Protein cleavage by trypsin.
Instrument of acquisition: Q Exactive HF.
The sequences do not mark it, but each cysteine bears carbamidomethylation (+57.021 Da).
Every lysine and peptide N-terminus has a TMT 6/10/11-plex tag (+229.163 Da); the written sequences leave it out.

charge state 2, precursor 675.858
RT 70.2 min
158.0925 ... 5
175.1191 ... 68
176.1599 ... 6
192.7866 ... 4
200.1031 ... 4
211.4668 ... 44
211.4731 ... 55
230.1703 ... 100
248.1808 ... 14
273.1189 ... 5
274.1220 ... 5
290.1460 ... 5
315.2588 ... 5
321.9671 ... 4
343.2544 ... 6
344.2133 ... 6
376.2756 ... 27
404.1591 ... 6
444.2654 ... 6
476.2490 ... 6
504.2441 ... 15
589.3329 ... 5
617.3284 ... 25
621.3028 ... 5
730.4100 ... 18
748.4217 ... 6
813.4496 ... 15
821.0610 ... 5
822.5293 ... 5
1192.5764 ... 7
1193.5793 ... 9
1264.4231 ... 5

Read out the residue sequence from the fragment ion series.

In neutral form, the 2+ precursor at m/z 675.858 has a mass of 1349.701 Da.

Reading the y ions from the C-terminus, with water plus a proton (19.018) as the start:
y1 175.1191: +156.1013 = R
y2 290.1460: +115.0269 = D
y 621.3028: +331.1568 = an open gap
How far from the last y ion to MH+? 729.41 = an open gap

b series from the N-terminal end, starting value H+ (1.007):
b1 344.2133: +343.2060 = N with the terminal +229.16
b2 504.2441: +160.0308 = C(+57.02)
b3 617.3284: +113.0843 = L/I
b4 730.4100: +113.0816 = L/I

So far the sequence reads NCLL<331.1568>DR, with masses in place of the unread parts. Any L could be I.

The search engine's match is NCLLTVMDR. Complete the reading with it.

TVM weighs 331.157, for the gap of 331.1568.
Total: 1349.700 Da calculated, 1349.701 Da from the precursor.

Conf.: 99%
Ions assigned: 158.0925 is y1-NH3+ | 175.1191 is y1+ | 230.1703 is cleaved tag | 273.1189 is y2-NH3+ | 290.1460 is y2+ | 344.2133 is b1+ | 404.1591 is y3-NH3+ | 476.2490 is a2+ | 504.2441 is b2+ | 589.3329 is a3+ | 617.3284 is b3+ | 621.3028 is y5+ | 730.4100 is b4+ | 813.4496 is b5-H2O+